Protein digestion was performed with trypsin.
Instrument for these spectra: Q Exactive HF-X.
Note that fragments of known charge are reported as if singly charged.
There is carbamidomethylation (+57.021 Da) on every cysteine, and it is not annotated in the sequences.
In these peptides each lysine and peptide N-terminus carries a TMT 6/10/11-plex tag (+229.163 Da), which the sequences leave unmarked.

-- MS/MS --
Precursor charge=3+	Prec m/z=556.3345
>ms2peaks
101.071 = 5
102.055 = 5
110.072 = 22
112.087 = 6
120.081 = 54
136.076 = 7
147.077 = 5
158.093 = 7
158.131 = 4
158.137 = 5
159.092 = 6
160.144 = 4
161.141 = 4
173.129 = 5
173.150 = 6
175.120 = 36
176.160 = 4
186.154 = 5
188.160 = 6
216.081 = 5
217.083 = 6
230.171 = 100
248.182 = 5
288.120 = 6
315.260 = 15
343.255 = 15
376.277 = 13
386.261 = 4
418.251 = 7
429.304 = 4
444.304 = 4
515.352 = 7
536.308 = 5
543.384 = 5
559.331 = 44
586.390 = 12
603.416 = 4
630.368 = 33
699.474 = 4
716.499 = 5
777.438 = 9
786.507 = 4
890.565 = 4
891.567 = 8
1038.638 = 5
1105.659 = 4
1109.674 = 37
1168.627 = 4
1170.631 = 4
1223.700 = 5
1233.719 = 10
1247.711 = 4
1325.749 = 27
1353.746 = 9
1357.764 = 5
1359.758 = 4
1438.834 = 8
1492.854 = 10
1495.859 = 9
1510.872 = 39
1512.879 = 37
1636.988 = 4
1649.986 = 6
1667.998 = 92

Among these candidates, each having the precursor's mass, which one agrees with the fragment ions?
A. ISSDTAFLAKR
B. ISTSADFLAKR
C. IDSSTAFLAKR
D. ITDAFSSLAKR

ITDAFSSLAKR, option D. b and y ion matches: 5 for A, 5 for B, 5 for C and 10 for D.

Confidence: 99%
Fragment assignments:
175.120  y1
603.416  y3
716.499  y4
890.565  y6
1223.700  y9
343.255  b1
444.304  b2
559.331  b3
630.368  b4
777.438  b5
158.093  y1-NH3
515.352  y2-NH3
586.390  y3-NH3
699.474  y4-NH3
786.507  y5-NH3
315.260  a1
288.120  int(TDA)
112.087  immonium R-NH3
120.081  immonium F
230.171  whole tag